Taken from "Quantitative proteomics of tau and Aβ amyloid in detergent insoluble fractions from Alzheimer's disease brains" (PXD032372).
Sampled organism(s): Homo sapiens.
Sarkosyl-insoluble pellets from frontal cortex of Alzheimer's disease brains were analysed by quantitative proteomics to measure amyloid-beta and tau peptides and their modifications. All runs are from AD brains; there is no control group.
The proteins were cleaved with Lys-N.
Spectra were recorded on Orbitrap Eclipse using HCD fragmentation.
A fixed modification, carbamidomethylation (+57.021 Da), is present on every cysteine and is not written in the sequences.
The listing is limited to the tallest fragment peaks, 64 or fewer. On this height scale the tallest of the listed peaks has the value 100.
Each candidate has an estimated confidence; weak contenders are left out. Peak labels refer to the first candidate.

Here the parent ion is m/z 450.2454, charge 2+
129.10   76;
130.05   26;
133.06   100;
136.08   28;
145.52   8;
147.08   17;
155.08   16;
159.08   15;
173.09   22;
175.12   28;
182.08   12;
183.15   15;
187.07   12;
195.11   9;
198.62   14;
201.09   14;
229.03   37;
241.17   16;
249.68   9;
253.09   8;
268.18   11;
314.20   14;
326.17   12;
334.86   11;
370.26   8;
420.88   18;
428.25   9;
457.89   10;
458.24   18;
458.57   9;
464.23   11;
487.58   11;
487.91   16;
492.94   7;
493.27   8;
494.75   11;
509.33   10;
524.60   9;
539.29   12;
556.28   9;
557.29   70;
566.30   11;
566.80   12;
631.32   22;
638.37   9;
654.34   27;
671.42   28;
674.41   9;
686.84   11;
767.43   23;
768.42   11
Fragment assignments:
ion	m/z
y1	133.06
y3-17	326.17
b4	428.25
b5-18	539.29
b5	557.29
b6	654.34
b7	767.43
Suggested sequence: KAVEEPLN, high
Molecular formula: C39H66N10O14
Theoretical neutral mass: 898.4760 Da
Bond coverage: 4 of 7
Neutral mass: 898.476 Da